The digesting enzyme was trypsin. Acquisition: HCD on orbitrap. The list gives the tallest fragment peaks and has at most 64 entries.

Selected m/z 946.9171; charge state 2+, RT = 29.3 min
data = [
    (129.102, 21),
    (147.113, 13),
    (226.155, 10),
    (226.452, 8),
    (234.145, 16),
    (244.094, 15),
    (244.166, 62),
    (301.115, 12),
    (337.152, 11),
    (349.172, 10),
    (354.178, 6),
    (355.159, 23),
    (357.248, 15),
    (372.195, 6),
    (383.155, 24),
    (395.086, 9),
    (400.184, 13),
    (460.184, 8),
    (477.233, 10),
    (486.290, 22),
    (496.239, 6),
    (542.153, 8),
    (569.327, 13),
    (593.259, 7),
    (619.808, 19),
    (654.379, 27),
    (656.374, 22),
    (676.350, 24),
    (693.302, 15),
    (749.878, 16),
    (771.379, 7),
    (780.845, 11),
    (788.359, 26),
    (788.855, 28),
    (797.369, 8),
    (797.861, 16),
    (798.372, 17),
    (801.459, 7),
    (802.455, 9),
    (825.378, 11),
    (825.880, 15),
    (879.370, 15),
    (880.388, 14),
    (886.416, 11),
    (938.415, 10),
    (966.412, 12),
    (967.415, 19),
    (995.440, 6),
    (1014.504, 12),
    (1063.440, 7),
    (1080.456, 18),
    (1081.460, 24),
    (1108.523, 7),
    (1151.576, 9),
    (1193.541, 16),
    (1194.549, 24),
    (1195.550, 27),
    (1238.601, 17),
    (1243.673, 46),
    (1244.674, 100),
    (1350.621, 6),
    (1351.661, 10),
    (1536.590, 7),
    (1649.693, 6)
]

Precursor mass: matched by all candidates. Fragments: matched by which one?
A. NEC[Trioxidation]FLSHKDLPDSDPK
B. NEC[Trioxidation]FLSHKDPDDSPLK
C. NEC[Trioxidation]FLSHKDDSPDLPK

NEC[Trioxidation]FLSHKDDSPDLPK, option C. Count of matched b and y ions: 16 for A, 16 for B and 20 for C.

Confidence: fairly confident
Annotated peaks: {"129.10": "y1-H2O", "147.11": "y1", "226.16": "y2-H2O", "244.09": "b2", "244.17": "y2", "357.25": "y3", "395.09": "b3", "542.15": "b4", "569.33": "y5", "619.81": "y11²⁺", "656.37": "y6", "676.35": "y12²⁺", "749.88": "y13²⁺", "771.38": "y7", "825.38": "y14²⁺", "825.88": "y14²⁺ isotope", "886.42": "y8", "938.42": "precursor-NH3²⁺", "1014.50": "y9", "1151.58": "y10", "1238.60": "y11", "1351.66": "y12", "1536.59": "b13", "1649.69": "b14"}